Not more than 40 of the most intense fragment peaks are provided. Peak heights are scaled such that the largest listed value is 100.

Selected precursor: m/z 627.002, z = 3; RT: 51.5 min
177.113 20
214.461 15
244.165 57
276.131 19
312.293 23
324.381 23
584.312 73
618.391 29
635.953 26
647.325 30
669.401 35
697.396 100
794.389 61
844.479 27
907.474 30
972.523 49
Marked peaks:
* 244.165 = y2
* 584.312 = b5
* 647.325 = y6
* 669.401 = a6
* 697.396 = b6
* 794.389 = y7
* 844.479 = b7
* 907.474 = y8
* 972.523 = b8
Peptide matches:
  RDQALLFQIFNSAMPK [90%]
Elemental formula: C85H135N23O23S
Calculated mass: 1877.9822 Da
Intensity explained: 75%
Backbone bonds with an ion: 7 of 15
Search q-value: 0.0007
Observed mass: 1877.984 Da
Order taken from the database: R1-L5, N11-M14, P15-K16

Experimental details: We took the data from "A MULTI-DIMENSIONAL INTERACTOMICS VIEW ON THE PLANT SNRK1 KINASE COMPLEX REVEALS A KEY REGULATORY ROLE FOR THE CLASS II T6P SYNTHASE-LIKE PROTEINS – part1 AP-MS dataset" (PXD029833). Taxon: Arabidopsis thaliana. The sample was digested using trypsin.